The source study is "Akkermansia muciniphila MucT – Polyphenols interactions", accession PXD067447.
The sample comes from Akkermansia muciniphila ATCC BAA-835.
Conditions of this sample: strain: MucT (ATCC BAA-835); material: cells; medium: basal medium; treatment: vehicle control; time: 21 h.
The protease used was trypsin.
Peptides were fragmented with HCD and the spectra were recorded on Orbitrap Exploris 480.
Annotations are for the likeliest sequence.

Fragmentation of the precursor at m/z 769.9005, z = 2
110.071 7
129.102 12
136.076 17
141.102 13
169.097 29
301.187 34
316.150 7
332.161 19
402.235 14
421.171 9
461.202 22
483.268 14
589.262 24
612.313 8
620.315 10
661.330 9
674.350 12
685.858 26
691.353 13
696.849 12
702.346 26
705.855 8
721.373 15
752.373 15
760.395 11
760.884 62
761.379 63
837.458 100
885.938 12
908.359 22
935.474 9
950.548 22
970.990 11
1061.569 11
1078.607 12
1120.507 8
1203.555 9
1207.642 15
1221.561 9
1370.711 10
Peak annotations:
110.071: imm. H
129.102: y1-H2O
136.076: imm. Y
141.102: a2
169.097: b2
332.161: b3
421.171: internal-YEQ
461.202: b4
483.268: y4
589.262: b5
612.313: y5
620.315: internal-PKEHQ
661.330: b11²⁺
674.350: a6
685.858: y11²⁺
691.353: internal-PKEHQA
696.849: b12²⁺
702.346: b6
721.373: y12²⁺
837.458: y7
950.548: y8
1061.569: y9-NH3
1078.607: y9
1207.642: y10
1370.711: y11
Proposed sequence: PAYEQLPKEHQAK (prob. 99%)
Monoisotopic mass: 1537.7889 Da; Error: -1.6 ppm; Bond coverage: 10 of 12; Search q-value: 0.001; Source protein: Lipoprotein (Amuc_0897, B2UQJ5); Species: Akkermansia muciniphila; Order taken from the database: P7-K8, H10-Q11